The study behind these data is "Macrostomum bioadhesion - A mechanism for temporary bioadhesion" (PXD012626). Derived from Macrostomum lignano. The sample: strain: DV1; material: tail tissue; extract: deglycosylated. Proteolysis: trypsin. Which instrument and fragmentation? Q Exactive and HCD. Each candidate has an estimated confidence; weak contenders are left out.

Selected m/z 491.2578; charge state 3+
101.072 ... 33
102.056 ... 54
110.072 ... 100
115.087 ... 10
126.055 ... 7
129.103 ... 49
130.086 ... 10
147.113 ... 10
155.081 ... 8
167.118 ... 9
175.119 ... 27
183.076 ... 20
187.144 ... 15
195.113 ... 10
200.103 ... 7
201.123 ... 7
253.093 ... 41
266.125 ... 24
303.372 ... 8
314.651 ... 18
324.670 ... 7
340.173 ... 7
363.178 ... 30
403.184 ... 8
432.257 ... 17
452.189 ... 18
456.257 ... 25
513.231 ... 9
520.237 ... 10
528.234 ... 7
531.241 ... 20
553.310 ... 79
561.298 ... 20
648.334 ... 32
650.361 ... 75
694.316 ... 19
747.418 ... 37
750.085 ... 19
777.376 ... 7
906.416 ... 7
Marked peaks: 175.119: y1 +R, 456.257: y4 +PPS, 553.310: y5 +P, 650.361: y6 +P, 747.418: y7 +P, 266.125: b2 +QH, 403.184: b3 +H, 531.241: b4 +Q, 314.651: b5++ +P, 363.178: b6++ +P, 513.231: b4-H2O, 101.072: a1, 167.118: int PP-CO, 195.113: int PP, 110.072: H immonium
Hits: {"QHHQPPPPPPPSR": 0.99}
Elemental formula: C66H98N22O17 | Monoisotopic mass: 1470.7480 Da | Precursor mass error: +2.4 ppm | Matched intensity: 55%